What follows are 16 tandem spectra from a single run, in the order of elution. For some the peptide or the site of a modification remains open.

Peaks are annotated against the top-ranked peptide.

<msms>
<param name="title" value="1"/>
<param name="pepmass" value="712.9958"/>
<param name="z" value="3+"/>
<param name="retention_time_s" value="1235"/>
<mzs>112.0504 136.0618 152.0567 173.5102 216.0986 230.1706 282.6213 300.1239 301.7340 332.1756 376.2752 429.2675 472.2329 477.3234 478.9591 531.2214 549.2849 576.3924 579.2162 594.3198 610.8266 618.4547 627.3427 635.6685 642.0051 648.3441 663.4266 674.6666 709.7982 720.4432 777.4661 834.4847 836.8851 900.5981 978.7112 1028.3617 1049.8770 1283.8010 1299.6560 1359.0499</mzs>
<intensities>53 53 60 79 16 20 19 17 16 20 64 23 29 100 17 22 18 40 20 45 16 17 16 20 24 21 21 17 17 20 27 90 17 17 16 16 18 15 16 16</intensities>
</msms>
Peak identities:
230.1706	whole tag
376.2752	y1
477.3234	y2
576.3924	y3
579.2162	b8-H2O²⁺
594.3198	b4-H3PO4
663.4266	y4
720.4432	y5
777.4661	y6
834.4847	y7
Candidates:
1. (+229.16)-ASS(+79.97)HSS(+79.97)QTQGGGSVTK(+229.16) (confidence 20%)
2. (+229.16)-ASS(+79.97)HS(+79.97)SQTQGGGSVTK(+229.16) (confidence 20%)
3. (+229.16)-AS(+79.97)SHS(+79.97)SQTQGGGSVTK(+229.16) (confidence 15%)
4. (+229.16)-ASSHS(+79.97)S(+79.97)QTQGGGSVTK(+229.16) (confidence 15%)
Localization is not certain.
Neutral mass: 2135.966 Da

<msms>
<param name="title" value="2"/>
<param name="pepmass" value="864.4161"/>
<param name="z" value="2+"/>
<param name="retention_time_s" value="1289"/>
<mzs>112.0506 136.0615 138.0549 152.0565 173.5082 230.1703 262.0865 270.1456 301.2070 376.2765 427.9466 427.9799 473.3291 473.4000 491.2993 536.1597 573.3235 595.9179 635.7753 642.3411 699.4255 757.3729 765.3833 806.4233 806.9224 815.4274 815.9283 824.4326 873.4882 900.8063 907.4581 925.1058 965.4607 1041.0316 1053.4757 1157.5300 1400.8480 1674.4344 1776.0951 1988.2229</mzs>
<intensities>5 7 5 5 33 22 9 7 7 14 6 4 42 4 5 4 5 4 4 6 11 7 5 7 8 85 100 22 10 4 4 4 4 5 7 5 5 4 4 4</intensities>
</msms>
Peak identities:
230.1703	whole tag
301.2070	b1
376.2765	y1
473.3291	y2
573.3235	b4
642.3411	b5-H3PO4
699.4255	y4
757.3729	b6-H3PO4
815.4274	prec-H3PO4²⁺
815.9283	prec-H3PO4²⁺ iso1
873.4882	y6
1157.5300	b10-H3PO4
Candidates:
1. (+229.16)-AQSGS(+79.97)DSSPEPK(+229.16) (confidence 90%)
2. (+229.16)-AQS(+79.97)GSDSSPEPK(+229.16) (confidence 10%)
Localization is not certain.
Mods: a TMT 6/10/11-plex tag on the N-terminus, phosphorylation on S5 and a TMT 6/10/11-plex tag on K12
Calculated mass: 1726.8181 Da
Protein: Serine/arginine repetitive matrix protein 2 (SRRM2, Q9UQ35)
Position in protein: 1614-1625
Species: Homo sapiens
Neutral mass: 1726.818 Da

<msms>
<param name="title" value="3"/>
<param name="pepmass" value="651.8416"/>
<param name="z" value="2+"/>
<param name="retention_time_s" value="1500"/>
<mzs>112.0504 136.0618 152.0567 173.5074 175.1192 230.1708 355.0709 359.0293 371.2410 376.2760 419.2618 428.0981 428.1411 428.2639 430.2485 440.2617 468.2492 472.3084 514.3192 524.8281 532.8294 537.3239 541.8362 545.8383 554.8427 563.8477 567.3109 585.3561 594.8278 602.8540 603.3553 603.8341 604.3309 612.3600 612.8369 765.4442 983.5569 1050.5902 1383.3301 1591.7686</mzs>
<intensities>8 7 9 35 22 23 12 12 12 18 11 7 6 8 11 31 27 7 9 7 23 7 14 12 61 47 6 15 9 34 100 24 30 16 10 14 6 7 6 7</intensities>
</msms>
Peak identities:
175.1192	y1
230.1708	whole tag
440.2617	y4
514.3192	b4
585.3561	b5
602.8540	prec-H3PO4²⁺
765.4442	b7-H3PO4
Candidates:
1. (+229.16)-AAAAAPT(+79.97)PPAR (confidence 90%)
Mods: a TMT 6/10/11-plex tag on the N-terminus and phosphorylation on T7
Calculated mass: 1301.6696 Da
Protein: Serine/arginine repetitive matrix protein 3 (SRRM3, A6NNA2)
Position in protein: 349-359
Species: Homo sapiens
Neutral mass: 1301.669 Da

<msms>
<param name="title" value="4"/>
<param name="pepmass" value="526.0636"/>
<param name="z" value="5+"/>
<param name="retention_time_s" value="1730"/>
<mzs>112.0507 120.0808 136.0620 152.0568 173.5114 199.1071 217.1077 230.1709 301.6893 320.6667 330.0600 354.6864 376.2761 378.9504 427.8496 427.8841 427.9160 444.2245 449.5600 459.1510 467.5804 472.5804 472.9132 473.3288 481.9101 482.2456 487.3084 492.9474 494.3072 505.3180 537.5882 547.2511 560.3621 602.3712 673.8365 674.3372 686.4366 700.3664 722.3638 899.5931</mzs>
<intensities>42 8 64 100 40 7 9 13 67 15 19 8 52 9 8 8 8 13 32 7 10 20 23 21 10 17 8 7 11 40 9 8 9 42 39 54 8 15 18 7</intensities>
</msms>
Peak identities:
230.1709	whole tag
301.6893	y3²⁺
320.6667	b4²⁺
376.2761	y1
487.3084	y2-H2O
505.3180	y2
602.3712	y3
673.8365	b11-H3PO4²⁺
674.3372	b11-H3PO4²⁺ iso1
722.3638	b12-H3PO4²⁺
Candidates:
1. (+229.16)-GHTDTEGRPPS(+79.97)PPPTSTPEK(+229.16) (confidence 70%)
2. (+229.16)-GHTDT(+79.97)EGRPPSPPPTSTPEK(+229.16) (confidence 15%)
Localization is not certain.
Protein: Heat shock factor protein 1 (HSF1, Q00613)
Position in protein: 353-372
Species: Homo sapiens
Neutral mass: 2625.282 Da

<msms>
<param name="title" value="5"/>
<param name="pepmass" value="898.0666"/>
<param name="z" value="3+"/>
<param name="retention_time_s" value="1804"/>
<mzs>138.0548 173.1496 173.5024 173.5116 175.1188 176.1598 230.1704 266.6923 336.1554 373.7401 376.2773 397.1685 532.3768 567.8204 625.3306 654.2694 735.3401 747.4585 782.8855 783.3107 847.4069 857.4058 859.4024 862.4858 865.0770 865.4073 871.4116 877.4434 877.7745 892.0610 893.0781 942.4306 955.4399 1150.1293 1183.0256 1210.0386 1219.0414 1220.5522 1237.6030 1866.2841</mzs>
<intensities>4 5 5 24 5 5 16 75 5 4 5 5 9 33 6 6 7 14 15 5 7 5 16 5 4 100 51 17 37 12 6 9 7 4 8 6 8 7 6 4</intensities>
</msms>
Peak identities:
175.1188	y1
230.1704	whole tag
266.6923	y2²⁺
373.7401	y4²⁺
397.1685	b1
532.3768	y2
567.8204	y8²⁺
625.3306	y9²⁺
654.2694	b3
782.8855	y12²⁺
783.3107	b4
847.4069	y13²⁺
865.4073	prec-H3PO4³⁺
892.0610	prec-H2O³⁺
955.4399	y15²⁺
Candidates:
1. (+229.16)-S(+79.97)QEESEEGEEDATSEVDK(+229.16)R (confidence 99%)
Mods: a TMT 6/10/11-plex tag on the N-terminus, phosphorylation on S1 and a TMT 6/10/11-plex tag on K18
Calculated mass: 2691.1802 Da
Protein: Secretogranin-1 (CHGB, P05060)
Position in protein: 259-277
Species: Homo sapiens
Neutral mass: 2691.178 Da

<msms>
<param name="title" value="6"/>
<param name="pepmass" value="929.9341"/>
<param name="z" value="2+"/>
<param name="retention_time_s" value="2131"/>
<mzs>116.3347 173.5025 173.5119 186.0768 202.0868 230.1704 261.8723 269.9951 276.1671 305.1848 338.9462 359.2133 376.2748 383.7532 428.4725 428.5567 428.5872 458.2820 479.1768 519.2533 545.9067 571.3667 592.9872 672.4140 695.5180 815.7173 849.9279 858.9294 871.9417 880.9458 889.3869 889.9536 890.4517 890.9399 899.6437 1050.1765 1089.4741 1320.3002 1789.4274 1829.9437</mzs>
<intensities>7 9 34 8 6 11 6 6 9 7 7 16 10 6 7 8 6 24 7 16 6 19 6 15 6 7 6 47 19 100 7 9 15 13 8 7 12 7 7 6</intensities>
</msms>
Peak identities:
230.1704	whole tag
276.1671	y2
359.2133	b1
458.2820	b2
519.2533	y4
571.3667	b3
672.4140	b4
880.9458	prec-H3PO4²⁺
1089.4741	y10-H3PO4
Candidates:
1. (+229.16)-EVLTPTS(+79.97)TSDNETR (confidence 35%)
2. (+229.16)-EVLTPTSTS(+79.97)DNETR (confidence 30%)
3. (+229.16)-EVLTPTST(+79.97)SDNETR (confidence 15%)
4. (+229.16)-EVLTPT(+79.97)STSDNETR (confidence 10%)
Localization is not certain.
Protein: Ubiquitin carboxyl-terminal hydrolase 34 (USP34, Q70CQ2)
Position in protein: 3378-3391
Species: Homo sapiens
Neutral mass: 1857.854 Da

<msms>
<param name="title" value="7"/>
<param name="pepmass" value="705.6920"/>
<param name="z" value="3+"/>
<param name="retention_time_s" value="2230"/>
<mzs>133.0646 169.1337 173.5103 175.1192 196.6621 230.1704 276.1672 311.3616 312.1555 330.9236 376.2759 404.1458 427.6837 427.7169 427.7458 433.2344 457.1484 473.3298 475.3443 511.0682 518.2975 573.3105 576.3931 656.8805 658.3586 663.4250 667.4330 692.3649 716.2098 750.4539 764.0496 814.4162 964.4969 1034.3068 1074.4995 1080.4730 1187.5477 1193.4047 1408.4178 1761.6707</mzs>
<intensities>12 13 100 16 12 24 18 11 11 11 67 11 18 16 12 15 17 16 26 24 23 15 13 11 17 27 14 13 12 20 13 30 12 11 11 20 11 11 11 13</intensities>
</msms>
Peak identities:
230.1704	whole tag
376.2759	y1
475.3443	y2
518.2975	y8²⁺
573.3105	b3
576.3931	y3
663.4250	y4
750.4539	y5
814.4162	b6-H3PO4
1080.4730	b8
Candidates:
1. (+229.16)-EVDATS(+79.97)PAPSTSSTVK(+229.16) (confidence 80%)
2. (+229.16)-EVDAT(+79.97)SPAPSTSSTVK(+229.16) (confidence 20%)
Localization is not certain.
Protein: Gamma-interferon-inducible protein 16 (IFI16, Q16666)
Position in protein: 101-116
Species: Homo sapiens
Neutral mass: 2114.054 Da

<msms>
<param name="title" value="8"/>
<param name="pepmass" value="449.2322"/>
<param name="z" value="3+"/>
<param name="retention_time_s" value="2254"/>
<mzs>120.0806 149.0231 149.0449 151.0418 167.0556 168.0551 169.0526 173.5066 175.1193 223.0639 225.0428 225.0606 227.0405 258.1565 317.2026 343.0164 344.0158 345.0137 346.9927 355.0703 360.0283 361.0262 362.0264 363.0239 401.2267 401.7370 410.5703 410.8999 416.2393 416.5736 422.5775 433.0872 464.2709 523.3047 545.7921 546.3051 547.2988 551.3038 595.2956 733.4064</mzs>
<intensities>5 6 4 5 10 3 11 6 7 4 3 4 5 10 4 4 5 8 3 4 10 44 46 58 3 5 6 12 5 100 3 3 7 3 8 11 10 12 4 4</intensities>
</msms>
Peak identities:
120.0806	imm(F)
175.1193	y1
258.1565	y4²⁺
317.2026	b1
401.2267	y3-NH3
416.5736	prec-H3PO4³⁺
464.2709	b2
523.3047	a3
551.3038	b3
733.4064	b5-H3PO4
Candidates:
1. (+229.16)-SFSIS(+79.97)PSRR (confidence 95%)
Mods: a TMT 6/10/11-plex tag on the N-terminus and phosphorylation on S5
Calculated mass: 1344.6754 Da
Protein: Protein SON (SON, P18583)
Position in protein: 1948-1956
Species: Homo sapiens
Neutral mass: 1344.675 Da

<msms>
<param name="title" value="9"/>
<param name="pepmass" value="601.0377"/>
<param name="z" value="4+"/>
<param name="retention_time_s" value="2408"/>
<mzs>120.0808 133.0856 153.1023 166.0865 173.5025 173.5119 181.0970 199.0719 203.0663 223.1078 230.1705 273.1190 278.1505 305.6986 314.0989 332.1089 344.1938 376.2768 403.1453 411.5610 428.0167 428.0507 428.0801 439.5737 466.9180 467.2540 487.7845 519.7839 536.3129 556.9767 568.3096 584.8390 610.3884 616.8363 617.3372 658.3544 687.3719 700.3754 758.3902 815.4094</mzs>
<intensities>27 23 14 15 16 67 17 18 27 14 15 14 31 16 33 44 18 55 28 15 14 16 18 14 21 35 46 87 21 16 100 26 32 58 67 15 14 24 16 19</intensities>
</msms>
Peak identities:
199.0719	b2-H2O
203.0663	SD internal
230.1705	whole tag
273.1190	SQG internal
305.6986	y3²⁺
314.0989	b3-H2O
332.1089	b3
376.2768	y1
403.1453	b4
411.5610	y9³⁺
487.7845	y7-CH4SO²⁺
519.7839	y7²⁺
536.3129	y8-CH4SO²⁺
568.3096	y8²⁺
584.8390	y9-CH4SO²⁺
610.3884	y3
616.8363	y9²⁺
617.3372	y9²⁺ iso1
658.3544	y10-H3PO4²⁺
Candidates:
1. (+42.01)-SSDASQGVITT(+79.97)PPPPSM(+15.99)PHK(+229.16) (confidence 85%)
Mods: acetylation on the N-terminus, phosphorylation on T11, oxidation on M17 and a TMT 6/10/11-plex tag on K20
Calculated mass: 2400.1235 Da
Protein: Gamma-adducin (ADD3, Q9UEY8)
Position in protein: 2-21
Species: Homo sapiens
Neutral mass: 2400.122 Da

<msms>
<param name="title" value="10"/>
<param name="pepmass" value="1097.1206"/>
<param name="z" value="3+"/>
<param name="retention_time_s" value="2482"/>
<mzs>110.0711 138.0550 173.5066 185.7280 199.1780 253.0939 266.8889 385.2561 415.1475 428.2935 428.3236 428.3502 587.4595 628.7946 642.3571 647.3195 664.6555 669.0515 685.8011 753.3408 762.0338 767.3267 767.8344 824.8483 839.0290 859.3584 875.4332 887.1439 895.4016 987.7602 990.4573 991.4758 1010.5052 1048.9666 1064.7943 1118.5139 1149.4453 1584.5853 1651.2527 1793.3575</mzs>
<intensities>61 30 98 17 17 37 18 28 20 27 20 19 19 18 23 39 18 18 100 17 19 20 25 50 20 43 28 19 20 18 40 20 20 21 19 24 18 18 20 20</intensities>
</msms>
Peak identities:
110.0711	imm(H)
253.0939	HD internal
385.2561	y3
642.3571	y5
647.3195	b4
685.8011	b10²⁺
824.8483	b12²⁺
859.3584	b13-H3PO4²⁺
875.4332	b6
990.4573	b7
1118.5139	b8
Candidates:
1. (+229.16)-SQSDLDDQHDYDS(+79.97)VASDEDTDQEPLR (confidence 65%)
2. (+229.16)-SQSDLDDQHDYDSVAS(+79.97)DEDTDQEPLR (confidence 15%)
3. (+229.16)-SQSDLDDQHDYDSVASDEDT(+79.97)DQEPLR (confidence 10%)
Localization is not certain.
Protein: ARF GTPase-activating protein GIT1 (GIT1, Q9Y2X7)
Position in protein: 373-398
Species: Homo sapiens
Neutral mass: 3288.340 Da

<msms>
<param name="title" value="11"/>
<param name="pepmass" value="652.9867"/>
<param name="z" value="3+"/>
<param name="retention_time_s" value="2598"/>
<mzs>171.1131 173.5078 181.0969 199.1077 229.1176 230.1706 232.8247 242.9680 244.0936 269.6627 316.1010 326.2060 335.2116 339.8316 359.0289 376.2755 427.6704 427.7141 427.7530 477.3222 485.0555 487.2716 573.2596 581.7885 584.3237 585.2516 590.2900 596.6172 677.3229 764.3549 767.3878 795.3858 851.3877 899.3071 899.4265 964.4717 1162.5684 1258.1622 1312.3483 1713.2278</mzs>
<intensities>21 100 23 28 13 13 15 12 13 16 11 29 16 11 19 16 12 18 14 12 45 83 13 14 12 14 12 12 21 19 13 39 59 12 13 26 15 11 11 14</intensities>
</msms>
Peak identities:
230.1706	whole tag
487.2716	b3-H3PO4
573.2596	y5-NH3
581.7885	y11²⁺
584.3237	b4-H3PO4
585.2516	b3
590.2900	y5
677.3229	y6
764.3549	y7
767.3878	a5
795.3858	b5
851.3877	y8
964.4717	y9
1162.5684	y11
Candidates:
1. (+229.16)-SST(+79.97)PLPTISSSAENTR (confidence 35%)
2. (+229.16)-SS(+79.97)TPLPTISSSAENTR (confidence 35%)
3. (+229.16)-S(+79.97)STPLPTISSSAENTR (confidence 25%)
Localization is not certain.
Protein: Lamina-associated polypeptide 2, isoform alpha (TMPO, P42166)
Position in protein: 158-173
Species: Homo sapiens
Neutral mass: 1955.938 Da

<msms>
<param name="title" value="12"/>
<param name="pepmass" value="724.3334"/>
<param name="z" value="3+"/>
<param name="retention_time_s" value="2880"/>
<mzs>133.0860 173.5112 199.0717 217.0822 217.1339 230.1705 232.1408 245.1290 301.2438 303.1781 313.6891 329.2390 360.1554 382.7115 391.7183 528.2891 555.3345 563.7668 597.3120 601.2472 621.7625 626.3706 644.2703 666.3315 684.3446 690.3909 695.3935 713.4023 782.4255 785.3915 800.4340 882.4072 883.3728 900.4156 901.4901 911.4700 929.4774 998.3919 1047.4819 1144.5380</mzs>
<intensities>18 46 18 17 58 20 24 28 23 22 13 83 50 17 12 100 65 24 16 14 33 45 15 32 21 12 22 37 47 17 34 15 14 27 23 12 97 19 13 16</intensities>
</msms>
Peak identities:
199.0717	SE-H2O internal
217.0822	SE internal
217.1339	PF-CO internal
230.1705	whole tag
232.1408	y2
245.1290	PF internal
301.2438	a1
303.1781	y3
329.2390	b1
360.1554	PFD internal
528.2891	y5
555.3345	b3
597.3120	y6-H3PO4
601.2472	PEASSE internal
621.7625	y11²⁺
626.3706	b4
684.3446	y7-H3PO4
695.3935	b5-H2O
713.4023	b5
782.4255	b6-H2O
785.3915	y8-H3PO4
800.4340	b6
883.3728	y8
900.4156	y9-H3PO4
911.4700	b7-H2O
929.4774	b7
998.3919	y9
1047.4819	y10-H3PO4
1144.5380	y11-H3PO4
Candidates:
1. (+229.16)-VPEASSEPFDTSS(+79.97)PQAGR (confidence 98%)
Mods: a TMT 6/10/11-plex tag on the N-terminus and phosphorylation on S13
Calculated mass: 2169.9782 Da
Protein: Zinc fingers and homeoboxes protein 3 (ZHX3, Q9H4I2)
Position in protein: 934-951
Species: Homo sapiens
Neutral mass: 2169.978 Da

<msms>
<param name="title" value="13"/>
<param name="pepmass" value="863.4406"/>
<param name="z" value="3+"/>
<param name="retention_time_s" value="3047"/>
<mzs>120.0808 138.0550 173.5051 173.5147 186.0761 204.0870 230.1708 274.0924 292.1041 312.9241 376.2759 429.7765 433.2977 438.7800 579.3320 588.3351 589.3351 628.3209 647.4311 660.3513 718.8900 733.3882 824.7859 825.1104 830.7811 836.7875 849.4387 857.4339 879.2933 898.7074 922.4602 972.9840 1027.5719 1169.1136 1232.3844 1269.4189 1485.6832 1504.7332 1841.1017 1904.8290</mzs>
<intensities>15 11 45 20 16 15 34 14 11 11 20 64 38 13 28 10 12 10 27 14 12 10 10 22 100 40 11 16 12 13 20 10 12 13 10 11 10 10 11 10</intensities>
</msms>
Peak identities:
230.1708	whole tag
376.2759	y1
429.7765	b4-H3PO4²⁺
433.2977	y2
579.3320	b7-H3PO4²⁺
628.3209	b7²⁺
647.4311	y4
830.7811	prec-H3PO4³⁺
857.4339	prec-H2O³⁺
922.4602	b13-H3PO4²⁺
972.9840	b14-H3PO4²⁺
Candidates:
1. (+229.16)-TTK(+229.16)S(+79.97)PSDSGYSYETIGK(+229.16) (confidence 70%)
2. (+229.16)-TTK(+229.16)SPS(+79.97)DSGYSYETIGK(+229.16) (confidence 10%)
Localization is not certain.
Neutral mass: 2587.300 Da

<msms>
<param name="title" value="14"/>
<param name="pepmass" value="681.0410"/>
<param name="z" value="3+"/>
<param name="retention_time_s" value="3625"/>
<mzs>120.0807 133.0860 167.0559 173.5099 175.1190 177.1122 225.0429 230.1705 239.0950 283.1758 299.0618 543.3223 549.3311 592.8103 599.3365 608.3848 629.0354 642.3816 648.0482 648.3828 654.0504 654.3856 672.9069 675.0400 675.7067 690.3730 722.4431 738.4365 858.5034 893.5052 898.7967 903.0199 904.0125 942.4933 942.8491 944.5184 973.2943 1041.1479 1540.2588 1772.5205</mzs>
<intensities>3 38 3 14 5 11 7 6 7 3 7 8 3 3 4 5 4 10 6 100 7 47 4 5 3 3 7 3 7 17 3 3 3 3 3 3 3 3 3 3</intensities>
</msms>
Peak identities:
175.1190	y1
230.1705	whole tag
543.3223	b6-H3PO4²⁺
599.3365	b4-H3PO4
608.3848	y9²⁺
648.3828	prec-H3PO4³⁺
672.9069	y10²⁺
675.0400	prec-H2O³⁺
690.3730	b8²⁺
722.4431	y11²⁺
858.5034	y8
Candidates:
1. (+229.16)-S(+79.97)NSVEK(+229.16)PVSSILSR (confidence 45%)
2. (+229.16)-SNS(+79.97)VEK(+229.16)PVSSILSR (confidence 40%)
Localization is not certain.
Protein: Ena/VASP-like protein (EVL, Q9UI08)
Position in protein: 329-342
Species: Homo sapiens
Neutral mass: 2040.101 Da

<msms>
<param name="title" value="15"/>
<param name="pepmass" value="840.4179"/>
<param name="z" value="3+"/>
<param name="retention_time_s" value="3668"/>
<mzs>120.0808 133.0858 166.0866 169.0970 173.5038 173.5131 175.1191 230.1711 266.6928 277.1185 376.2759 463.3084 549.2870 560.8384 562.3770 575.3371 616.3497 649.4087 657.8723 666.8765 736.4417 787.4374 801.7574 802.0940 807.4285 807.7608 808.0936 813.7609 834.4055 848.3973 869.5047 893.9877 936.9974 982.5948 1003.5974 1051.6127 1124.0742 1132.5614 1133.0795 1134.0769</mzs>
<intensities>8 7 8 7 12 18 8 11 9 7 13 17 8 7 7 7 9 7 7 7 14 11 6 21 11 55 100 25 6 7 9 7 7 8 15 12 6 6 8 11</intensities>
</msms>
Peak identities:
175.1191	y1
230.1711	whole tag
266.6928	y2²⁺
549.2870	b3-H3PO4
616.3497	y8²⁺
787.4374	y11²⁺
807.7608	prec-H3PO4³⁺
808.0936	prec-H3PO4³⁺ iso1
834.4055	prec-H2O³⁺
848.3973	b6-H3PO4
936.9974	y14²⁺
1124.0742	b16-H3PO4²⁺
Candidates:
1. (+229.16)-SYS(+79.97)SPDITQAIQEEEK(+229.16)R (confidence 50%)
2. (+229.16)-S(+79.97)YSSPDITQAIQEEEK(+229.16)R (confidence 35%)
3. (+229.16)-SYSS(+79.97)PDITQAIQEEEK(+229.16)R (confidence 5%)
Localization is not certain.
Protein: Ubiquitin carboxyl-terminal hydrolase 8 (USP8, P40818)
Position in protein: 716-732
Species: Homo sapiens
Neutral mass: 2518.232 Da

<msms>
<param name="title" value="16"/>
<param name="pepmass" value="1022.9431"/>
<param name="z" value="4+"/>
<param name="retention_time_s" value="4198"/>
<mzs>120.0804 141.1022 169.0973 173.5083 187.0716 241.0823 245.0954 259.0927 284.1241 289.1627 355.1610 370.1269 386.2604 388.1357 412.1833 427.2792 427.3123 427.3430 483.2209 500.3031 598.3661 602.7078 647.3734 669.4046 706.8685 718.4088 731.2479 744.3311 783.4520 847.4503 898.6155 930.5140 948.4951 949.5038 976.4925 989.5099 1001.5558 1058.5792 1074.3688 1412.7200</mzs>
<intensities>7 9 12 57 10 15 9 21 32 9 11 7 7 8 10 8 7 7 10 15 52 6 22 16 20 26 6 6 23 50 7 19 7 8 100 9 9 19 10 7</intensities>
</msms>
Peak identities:
120.0804	imm(F)
141.1022	AP-CO internal
169.0973	AP internal
187.0716	GE internal
241.0823	EE-H2O internal
245.0954	PM(+15.99) internal
259.0927	EE internal
284.1241	PAD internal
289.1627	y2
355.1610	APAD internal
370.1269	EEE-H2O internal
386.2604	b2
388.1357	EEE internal
412.1833	PADAG internal
483.2209	PADAGA internal
500.3031	b3
598.3661	y5
647.3734	b4
669.4046	y6
706.8685	y14²⁺
718.4088	b5
783.4520	y7
847.4503	b6
930.5140	y8
948.4951	a7
949.5038	a7 iso1
976.4925	b7
1001.5558	y9
1058.5792	y10
1412.7200	y14
Candidates:
1. (+229.16)-GVNFAEEPM(+15.99)QSDS(+79.97)EDGEEEEAAPADAGAFNAPVINR (confidence 45%)
2. (+229.16)-GVNFAEEPM(+15.99)QS(+79.97)DSEDGEEEEAAPADAGAFNAPVINR (confidence 45%)
Localization is not certain.
Protein: cAMP-dependent protein kinase type II-beta regulatory subunit (PRKAR2B, P31323)
Position in protein: 73-108
Species: Homo sapiens
Neutral mass: 4087.743 Da

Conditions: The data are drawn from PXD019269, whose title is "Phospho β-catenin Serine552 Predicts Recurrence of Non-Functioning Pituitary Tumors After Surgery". The sample under study is from Homo sapiens. Conditions of this sample: material: pituitary tumour tissue; clinical group: non-functioning pituitary tumour; extract: TiO2 phosphopeptide enrichment; tmt channels: non-invasive/non-recurrent (126), invasive (127, 129), recurrent (130); fraction: bRPLC fraction 7. The peptides come from proteins digested with trypsin. The instrument was LTQ Orbitrap, and the fragmentation method was HCD.